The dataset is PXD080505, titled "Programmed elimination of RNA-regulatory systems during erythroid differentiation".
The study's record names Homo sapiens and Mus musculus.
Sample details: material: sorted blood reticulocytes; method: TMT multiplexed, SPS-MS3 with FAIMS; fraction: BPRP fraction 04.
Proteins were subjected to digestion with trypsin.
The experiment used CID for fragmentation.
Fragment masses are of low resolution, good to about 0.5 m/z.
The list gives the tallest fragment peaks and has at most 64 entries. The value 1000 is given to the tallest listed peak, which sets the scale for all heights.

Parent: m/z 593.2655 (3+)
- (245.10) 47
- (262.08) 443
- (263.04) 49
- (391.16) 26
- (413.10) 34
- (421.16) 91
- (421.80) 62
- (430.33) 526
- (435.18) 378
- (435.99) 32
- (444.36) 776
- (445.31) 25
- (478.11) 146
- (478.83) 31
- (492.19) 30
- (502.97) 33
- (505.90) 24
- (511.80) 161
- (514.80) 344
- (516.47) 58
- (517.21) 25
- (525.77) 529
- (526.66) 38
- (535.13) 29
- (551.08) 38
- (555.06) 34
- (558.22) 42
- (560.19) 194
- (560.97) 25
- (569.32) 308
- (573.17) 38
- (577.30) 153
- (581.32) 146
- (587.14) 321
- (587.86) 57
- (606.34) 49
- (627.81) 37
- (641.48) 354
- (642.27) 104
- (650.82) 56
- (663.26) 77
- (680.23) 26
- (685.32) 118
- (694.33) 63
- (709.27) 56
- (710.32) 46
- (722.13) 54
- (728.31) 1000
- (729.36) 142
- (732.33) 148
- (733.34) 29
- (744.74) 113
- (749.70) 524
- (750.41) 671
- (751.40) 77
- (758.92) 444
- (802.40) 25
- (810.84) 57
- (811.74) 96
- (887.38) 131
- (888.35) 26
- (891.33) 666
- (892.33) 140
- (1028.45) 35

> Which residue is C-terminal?
R = arginine.

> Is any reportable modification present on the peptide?
Yes (a TMT 6/10/11-plex tag on the N-terminus).

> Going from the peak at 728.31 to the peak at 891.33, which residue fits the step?
Subtraction gives 163.02, which matches the residue mass of tyrosine (Y) (163.06).

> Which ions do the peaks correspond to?
262.08: y2 +SR; 391.16: y3 +E; 478.11: y4 +S; 728.31: y6 +SY; 891.33: y7 +Y; 1028.45: y8 +H; 514.80: y8++; 558.22: y9++ +S; 709.27: y12++ +MNG; 492.19: b2 +[+229.1629]-MM; 606.34: b3 +N; 663.26: b4 +G; 750.41: b5 +S; 887.38: b6 +H; 444.36: b6++; 525.77: b7++ +Y; 569.32: b8++ +S; 650.82: b9++ +Y; 694.33: b10++ +S; 758.92: b11++ +E; 802.40: b12++ +S; 245.10: y2-NH3; 732.33: b5-H2O; 435.18: b6-H2O++; 560.19: b8-H2O++; 685.32: b10-H2O++; 729.36: y6 13C; 751.40: b5 13C; 888.35: b6 13C; 892.33: y7 13C

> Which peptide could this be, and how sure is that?
[+229.1629]-MMNGSHYSYSESR
Match probability: 0.99

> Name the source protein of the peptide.
Parkinson disease protein 7 homolog (Park7, Q99LX0, Mus musculus), residues 133 to 145.